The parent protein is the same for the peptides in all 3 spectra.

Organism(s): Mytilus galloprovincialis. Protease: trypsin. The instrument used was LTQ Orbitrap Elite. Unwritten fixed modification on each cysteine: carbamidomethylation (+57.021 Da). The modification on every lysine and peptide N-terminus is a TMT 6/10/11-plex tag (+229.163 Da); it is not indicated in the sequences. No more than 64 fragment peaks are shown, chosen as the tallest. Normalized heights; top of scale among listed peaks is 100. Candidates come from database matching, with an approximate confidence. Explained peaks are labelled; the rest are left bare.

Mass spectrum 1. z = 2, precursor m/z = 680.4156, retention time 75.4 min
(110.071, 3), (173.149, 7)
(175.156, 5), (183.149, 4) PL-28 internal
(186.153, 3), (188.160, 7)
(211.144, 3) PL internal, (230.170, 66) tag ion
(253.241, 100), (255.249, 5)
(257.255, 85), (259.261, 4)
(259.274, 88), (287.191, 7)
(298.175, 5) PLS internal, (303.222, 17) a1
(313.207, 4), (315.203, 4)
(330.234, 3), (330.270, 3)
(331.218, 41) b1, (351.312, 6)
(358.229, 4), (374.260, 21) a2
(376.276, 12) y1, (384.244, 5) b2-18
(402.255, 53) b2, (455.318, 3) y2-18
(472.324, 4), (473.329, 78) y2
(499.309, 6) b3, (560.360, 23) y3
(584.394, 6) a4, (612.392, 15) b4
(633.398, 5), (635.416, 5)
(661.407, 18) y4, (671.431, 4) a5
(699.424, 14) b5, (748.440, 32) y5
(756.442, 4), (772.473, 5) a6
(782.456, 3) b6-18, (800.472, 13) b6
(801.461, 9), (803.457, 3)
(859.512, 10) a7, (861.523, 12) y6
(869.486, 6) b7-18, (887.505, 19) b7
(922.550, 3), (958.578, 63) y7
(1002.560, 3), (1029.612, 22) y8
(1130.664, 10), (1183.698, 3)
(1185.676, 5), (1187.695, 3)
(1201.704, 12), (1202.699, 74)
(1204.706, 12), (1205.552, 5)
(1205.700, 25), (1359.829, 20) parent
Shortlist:
#1 TAPLSTSPK (prob. 99%)

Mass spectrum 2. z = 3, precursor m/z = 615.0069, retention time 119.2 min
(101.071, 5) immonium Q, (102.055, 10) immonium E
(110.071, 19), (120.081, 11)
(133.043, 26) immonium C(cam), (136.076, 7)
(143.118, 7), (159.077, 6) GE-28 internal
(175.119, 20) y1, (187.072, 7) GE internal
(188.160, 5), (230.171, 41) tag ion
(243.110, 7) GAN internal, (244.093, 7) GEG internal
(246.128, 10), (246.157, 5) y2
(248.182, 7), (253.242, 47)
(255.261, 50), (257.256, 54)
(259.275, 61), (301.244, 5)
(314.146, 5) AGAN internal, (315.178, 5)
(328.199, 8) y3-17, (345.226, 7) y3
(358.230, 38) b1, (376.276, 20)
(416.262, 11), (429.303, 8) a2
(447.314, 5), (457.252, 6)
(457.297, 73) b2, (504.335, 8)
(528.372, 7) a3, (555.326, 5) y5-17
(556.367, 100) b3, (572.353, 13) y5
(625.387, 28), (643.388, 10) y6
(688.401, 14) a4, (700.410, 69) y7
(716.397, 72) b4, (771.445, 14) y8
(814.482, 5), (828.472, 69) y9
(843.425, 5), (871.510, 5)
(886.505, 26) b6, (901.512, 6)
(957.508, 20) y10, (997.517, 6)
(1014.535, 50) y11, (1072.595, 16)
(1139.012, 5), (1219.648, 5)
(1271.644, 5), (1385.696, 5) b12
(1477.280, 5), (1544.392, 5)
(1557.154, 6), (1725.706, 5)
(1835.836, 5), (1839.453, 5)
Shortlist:
#1 QVVCIGEGAGANIVAR (prob. 99%)

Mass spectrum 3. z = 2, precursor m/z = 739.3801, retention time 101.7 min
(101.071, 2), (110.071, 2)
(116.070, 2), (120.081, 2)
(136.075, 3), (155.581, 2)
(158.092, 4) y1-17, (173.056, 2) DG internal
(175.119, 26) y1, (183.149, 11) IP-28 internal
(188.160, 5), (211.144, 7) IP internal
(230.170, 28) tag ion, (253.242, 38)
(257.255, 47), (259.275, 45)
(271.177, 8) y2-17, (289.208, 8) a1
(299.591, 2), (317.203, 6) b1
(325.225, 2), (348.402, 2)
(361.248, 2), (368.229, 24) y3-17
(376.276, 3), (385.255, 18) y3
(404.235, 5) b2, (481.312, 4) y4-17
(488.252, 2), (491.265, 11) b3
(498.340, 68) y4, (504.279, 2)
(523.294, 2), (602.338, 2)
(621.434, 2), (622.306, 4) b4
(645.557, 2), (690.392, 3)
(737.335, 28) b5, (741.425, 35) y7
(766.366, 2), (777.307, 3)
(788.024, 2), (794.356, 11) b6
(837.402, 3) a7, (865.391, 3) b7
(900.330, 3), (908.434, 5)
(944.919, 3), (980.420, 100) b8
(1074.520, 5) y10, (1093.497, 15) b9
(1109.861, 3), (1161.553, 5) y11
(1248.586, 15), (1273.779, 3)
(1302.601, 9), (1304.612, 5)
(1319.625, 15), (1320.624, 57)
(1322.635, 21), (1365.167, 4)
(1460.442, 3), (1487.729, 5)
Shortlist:
#1 SSSMDGADIPLR (prob. 99%)

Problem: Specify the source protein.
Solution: Uncharacterized protein (MGAL_10B087404, A0A8B6FSV1).

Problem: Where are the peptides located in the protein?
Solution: QVVCIGEGAGANIVAR (109-124), SSSMDGADIPLR (309-320), TAPLSTSPK (343-351).

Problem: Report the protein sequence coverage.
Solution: Coverage = 37/365 residues = 10%.